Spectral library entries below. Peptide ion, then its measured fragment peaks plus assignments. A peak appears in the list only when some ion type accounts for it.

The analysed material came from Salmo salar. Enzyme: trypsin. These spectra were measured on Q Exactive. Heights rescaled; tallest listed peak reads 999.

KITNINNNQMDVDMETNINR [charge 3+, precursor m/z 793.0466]
175.119;308 y1
216.098;160 internal TN
219.080;47 internal MD-CO
228.134;108 internal NI
242.187;49 b2
247.073;60 internal MD
289.161;205 y2
329.181;115 internal ITN
343.234;61 b3
402.246;187 y3
440.251;66 b4-NH3
448.234;110 b8-NH3++
456.750;67 b8++
471.197;50 internal NNNQ
512.267;61 b9-NH3++
516.289;180 y4
520.780;114 b9++
542.365;112 a5
553.337;48 b5-NH3
570.357;266 b5
600.312;49 y5-NH3
617.334;639 y5
667.375;43 b6-NH3
684.405;52 b6
728.362;37 y6-H2O
729.361;52 y6-NH3
746.378;525 y6
787.373;40 p-NH3+++
798.446;155 b7
877.418;734 y7
912.480;115 b8
975.431;136 y8-NH3
992.446;999 y8
1040.535;106 b9
1091.514;287 y9
1171.581;47 b10
1189.529;57 y10-NH3
1206.544;450 y10
1286.614;62 b11
1320.554;46 y11-NH3
1337.587;213 y11
Match confidence: 99%